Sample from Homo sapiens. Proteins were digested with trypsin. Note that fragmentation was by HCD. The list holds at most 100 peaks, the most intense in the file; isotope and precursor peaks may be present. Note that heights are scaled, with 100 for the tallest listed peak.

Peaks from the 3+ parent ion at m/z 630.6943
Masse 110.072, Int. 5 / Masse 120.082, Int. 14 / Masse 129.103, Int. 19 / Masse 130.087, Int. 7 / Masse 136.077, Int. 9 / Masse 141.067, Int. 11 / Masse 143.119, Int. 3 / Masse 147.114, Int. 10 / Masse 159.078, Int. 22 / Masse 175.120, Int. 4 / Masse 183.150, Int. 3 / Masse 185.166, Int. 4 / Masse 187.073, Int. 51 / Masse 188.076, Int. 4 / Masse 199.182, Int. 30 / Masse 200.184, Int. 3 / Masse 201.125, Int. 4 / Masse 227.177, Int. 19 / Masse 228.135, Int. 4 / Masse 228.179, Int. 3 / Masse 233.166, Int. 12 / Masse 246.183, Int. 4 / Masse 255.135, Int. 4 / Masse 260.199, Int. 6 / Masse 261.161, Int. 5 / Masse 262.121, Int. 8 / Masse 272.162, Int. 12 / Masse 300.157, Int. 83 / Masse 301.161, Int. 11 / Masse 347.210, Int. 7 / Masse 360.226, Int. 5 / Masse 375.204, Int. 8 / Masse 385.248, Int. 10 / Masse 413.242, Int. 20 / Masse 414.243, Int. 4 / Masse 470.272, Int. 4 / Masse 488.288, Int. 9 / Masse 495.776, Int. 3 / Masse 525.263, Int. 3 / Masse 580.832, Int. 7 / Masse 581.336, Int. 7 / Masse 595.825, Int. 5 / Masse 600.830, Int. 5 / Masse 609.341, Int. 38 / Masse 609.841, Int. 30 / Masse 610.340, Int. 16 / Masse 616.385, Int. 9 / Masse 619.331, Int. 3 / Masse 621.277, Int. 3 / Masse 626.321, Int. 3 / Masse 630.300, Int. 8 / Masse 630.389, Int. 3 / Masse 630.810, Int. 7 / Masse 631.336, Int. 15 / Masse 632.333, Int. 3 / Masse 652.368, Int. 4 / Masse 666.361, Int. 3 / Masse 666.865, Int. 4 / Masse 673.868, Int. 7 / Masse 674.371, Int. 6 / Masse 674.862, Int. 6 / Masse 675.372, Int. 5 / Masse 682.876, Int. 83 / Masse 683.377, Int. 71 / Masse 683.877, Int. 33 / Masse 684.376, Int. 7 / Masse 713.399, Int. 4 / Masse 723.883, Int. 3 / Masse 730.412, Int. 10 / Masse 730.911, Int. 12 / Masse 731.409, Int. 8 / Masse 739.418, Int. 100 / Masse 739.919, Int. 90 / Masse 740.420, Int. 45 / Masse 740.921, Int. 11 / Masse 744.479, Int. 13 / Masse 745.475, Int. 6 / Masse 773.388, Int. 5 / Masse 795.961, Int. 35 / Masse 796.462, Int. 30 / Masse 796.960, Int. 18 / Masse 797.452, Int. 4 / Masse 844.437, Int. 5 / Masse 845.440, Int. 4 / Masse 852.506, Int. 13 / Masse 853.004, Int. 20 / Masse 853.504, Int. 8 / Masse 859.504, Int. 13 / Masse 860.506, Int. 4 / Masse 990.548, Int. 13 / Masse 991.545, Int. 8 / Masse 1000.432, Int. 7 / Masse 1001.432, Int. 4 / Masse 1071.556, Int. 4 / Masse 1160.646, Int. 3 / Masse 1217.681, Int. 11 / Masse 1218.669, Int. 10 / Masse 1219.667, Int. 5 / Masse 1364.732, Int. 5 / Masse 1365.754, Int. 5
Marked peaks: 147.114 y1; 246.183 y2; 360.226 y3; 488.288 y4; 616.385 y5; 744.479 y6; 859.504 y7; 990.548 y8; 495.776 y8 2+; 1160.646 y10; 580.832 y10 2+; 1217.681 y11; 609.341 y11 2+; 1364.732 y12; 682.876 y12 2+; 739.418 y13 2+; 795.961 y14 2+; 852.506 y15 2+; 187.073 b2; 300.157 b3; 413.242 b4; 730.412 b7; 129.103 y1-H2O; 130.087 y1-NH3; 470.272 y4-H2O; 600.830 y11-NH3 2+; 673.868 y12-H2O 2+; 730.911 y13-NH3 2+; 159.078 a2; 272.162 a3; 385.248 a4; 199.182 internal LI-CO; 227.177 internal LI; 228.135 internal GGL; 233.166 internal IF-CO; 261.161 internal IF; 262.121 internal FGG; 375.204 internal IFGG; 120.082 F immonium; 188.076 b2 isotope; 200.184 internal LI-CO isotope; 228.179 internal LI isotope; 301.161 b3 isotope; 414.243 b4 isotope; 581.336 y10 2+ isotope; 609.841 y11 2+ isotope; 610.340 y11 2+ 2nd isotope; 674.371 y12-H2O 2+ isotope; 683.377 y12 2+ isotope; 683.877 y12 2+ 2nd isotope; 684.376 y12 2+ 3rd isotope; 731.409 y13-NH3 2+ isotope; 739.919 y13 2+ isotope; 740.420 y13 2+ 2nd isotope; 740.921 y13 2+ 3rd isotope; 745.475 y6 isotope; 796.462 y14 2+ isotope; 796.960 y14 2+ 2nd isotope; 853.004 y15 2+ isotope; 853.504 y15 2+ 2nd isotope; 860.506 y7 isotope; 991.545 y8 isotope
First choice: GELIIFGGLMDKKQNVK
Reliability: 0.99
Monoisotopic mass: 1889.0445 Da
Precursor mass error: +8.8 ppm
Intensity explained: 86%
Protein match: F-box only protein 42 (FBXO42, Q6P3S6)
Location: 686-702
Observed mass: 1889.061 Da